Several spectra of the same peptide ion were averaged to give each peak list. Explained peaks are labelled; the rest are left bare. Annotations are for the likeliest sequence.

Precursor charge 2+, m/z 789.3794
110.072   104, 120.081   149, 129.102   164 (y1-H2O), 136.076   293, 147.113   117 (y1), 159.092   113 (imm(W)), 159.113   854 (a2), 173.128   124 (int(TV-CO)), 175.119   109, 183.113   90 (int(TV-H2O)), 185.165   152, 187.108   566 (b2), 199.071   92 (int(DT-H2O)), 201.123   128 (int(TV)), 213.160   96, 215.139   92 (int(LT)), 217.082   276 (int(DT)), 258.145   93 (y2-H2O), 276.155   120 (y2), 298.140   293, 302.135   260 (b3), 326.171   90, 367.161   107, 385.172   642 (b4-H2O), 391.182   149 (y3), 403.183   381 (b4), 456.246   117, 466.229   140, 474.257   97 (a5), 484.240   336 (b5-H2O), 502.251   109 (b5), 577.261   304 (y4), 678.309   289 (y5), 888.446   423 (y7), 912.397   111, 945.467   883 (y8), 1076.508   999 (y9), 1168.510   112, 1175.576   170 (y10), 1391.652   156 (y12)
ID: SVDTVMGPLTWDEK, secure, 99%
PTMs: none
Explained intensity: 81%
Backbone bonds with an ion: 11 of 13

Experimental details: Organism: Escherichia coli. Fragmentation | HCD.